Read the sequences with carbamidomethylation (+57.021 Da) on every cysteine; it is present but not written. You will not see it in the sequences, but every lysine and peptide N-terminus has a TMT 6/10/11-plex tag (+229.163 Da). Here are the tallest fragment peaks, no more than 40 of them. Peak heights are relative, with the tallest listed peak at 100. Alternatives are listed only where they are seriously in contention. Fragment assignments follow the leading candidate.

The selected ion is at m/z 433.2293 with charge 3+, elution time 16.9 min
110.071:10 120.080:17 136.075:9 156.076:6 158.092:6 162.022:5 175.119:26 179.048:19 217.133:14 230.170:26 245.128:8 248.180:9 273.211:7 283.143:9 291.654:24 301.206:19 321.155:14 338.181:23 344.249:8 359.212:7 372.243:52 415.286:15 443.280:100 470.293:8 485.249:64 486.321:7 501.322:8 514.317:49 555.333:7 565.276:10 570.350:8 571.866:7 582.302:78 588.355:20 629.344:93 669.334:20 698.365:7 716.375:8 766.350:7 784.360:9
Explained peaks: 120.080 [F immonium] | 136.075 [Y immonium] | 158.092 [y1-17] | 175.119 [y1] | 217.133 [internal-PF-28] | 230.170 [intact tag] | 245.128 [internal-PF] | 273.211 [a1] | 283.143 [y4-17^2] | 291.654 [y4^2] | 301.206 [b1] | 321.155 [y2-17] | 338.181 [y2] | 344.249 [a2] | 372.243 [b2] | 415.286 [a3] | 443.280 [b3] | 485.249 [y3] | 486.321 [a4] | 514.317 [b4] | 565.276 [y4-17] | 582.302 [y4] | 629.344 [b5] | 669.334 [y5] | 698.365 [b6-18] | 716.375 [b6] | 766.350 [y6-18] | 784.360 [y6]
Shortlist: {"AAAADSPFYR": "99%"}
Chemical formula: C56[13C]4H89N14[15N]O17
Calculated mass: 1296.6665 Da
Error: -0.4 ppm
Intensity explained: 86%
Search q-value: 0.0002
Protein match: Mitochondrial aspartate-glutamate transporter AGC1 (CTHT_0052990, G0SDU1)

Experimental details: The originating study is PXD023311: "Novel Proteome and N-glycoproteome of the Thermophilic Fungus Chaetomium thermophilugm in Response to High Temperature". Organism(s): Thermochaetoides thermophila. Sample details: strain: CGMCC 3.17990; material: mycelium; medium: CCM medium; time: 3 days growth; temperature: 30, 50 and 55 °C mixed in one TMT set; fraction: 3. Protease used: trypsin. Recorded with HCD fragmentation (instrument: Q Exactive Plus).